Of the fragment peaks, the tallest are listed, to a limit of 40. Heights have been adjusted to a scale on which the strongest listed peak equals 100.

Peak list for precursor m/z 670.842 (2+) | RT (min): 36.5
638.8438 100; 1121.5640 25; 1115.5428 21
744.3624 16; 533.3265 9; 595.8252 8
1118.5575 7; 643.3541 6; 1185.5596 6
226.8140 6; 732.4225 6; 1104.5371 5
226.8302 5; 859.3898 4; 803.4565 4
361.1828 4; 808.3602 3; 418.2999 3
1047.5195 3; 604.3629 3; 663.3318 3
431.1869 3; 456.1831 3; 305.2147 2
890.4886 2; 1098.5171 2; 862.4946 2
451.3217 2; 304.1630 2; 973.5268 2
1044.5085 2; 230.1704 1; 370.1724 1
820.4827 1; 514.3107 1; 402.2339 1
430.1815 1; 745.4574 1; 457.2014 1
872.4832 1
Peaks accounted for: y2 (304.1630); y7 (808.3602); b1 (418.2999); b2 (533.3265); b3 (604.3629); b4 (732.4225); b5 (803.4565); b6 (890.4886); y7-CH4SO (744.3624); y8-CH4SO (859.3898); b6-H2O (872.4832); b7-CH4SO (973.5268); a6 (862.4946); precursor-CH4SO++ (638.8438); intact tag (305.2147)
Proposed sequence: [TMTpro]-LDAQASM[Oxidation]ER
Estimated confidence: fairly confident
Not ruled out: nothing close
Modifications: a TMTpro tag on the N-terminus and oxidation on M7
Calculated mass: 1339.6727 Da
Protein: Glycerol-3-phosphate dehydrogenase (glpD, Q6MR87)
Location: 141-149
Taxon: Bdellovibrio bacteriovorus

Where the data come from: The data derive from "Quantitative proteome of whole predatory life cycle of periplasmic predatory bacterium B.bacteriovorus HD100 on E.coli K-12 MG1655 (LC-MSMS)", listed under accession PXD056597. Organism(s): Bdellovibrio bacteriovorus HD100. Experimental condition: strain: HD100 and K-12 MG1655; material: cell pellet; genotype: wild type; medium: Ca/HEPES buffer. Protease for the digest: trypsin. Instrument used: Orbitrap Fusion Lumos.